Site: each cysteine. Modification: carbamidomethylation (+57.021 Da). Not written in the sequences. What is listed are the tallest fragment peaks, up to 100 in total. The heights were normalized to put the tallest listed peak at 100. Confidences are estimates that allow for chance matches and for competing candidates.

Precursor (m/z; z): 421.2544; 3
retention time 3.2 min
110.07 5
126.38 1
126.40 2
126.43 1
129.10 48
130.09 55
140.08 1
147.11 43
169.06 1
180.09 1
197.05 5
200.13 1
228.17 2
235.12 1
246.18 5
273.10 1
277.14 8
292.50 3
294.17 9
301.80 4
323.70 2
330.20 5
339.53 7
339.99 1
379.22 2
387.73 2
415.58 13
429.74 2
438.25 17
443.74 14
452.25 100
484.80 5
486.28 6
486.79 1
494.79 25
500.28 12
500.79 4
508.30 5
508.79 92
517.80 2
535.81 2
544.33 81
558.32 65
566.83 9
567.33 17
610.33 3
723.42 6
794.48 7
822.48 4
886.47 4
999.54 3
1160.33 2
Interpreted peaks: 110.07 H immonium; 129.10 y1-H2O; 130.09 y1-NH3; 147.11 y1; 228.17 y2-H2O; 246.18 y2; 277.14 b2-NH3; 294.17 b2; 323.70 b5^2; 379.22 b6-NH3^2; 387.73 b6^2; 415.58 parent-NH3^3; 443.74 b7-NH3^2; 452.25 b7^2; 484.80 y8^2; 500.28 b8-NH3^2; 508.79 b8^2; 558.32 b9^2; 610.33 PVRQE internal; 723.42 PVRQEL internal; 886.47 b7-NH3; 999.54 b8-NH3
Leading candidate: HRPVRQELVK, near certain, 99%
Formula: C55H96N20O14
Calculated monoisotopic mass: 1260.7415 Da
Precursor error: -0.1 ppm
Share of listed intensity explained: 69%
From protein: RPEL repeat protein (SMACR_07386, A0A8S8ZGV9)
Position in protein: 38-47
Species: Sordaria macrospora
Measured neutral mass: 1260.741 Da
Stretches of unproven order: H1-R2, P3-R5

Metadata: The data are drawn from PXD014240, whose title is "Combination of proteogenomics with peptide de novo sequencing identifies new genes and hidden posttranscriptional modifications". Sample source (organism): Sordaria macrospora. The sample: strain: R19027 (wild type); genotype: wild type; genome: PRJNA391581; material: mycelium; time: 7 days; medium: BMM liquid medium; method: trypsin digestion, pH 8. enzyme=trypsin.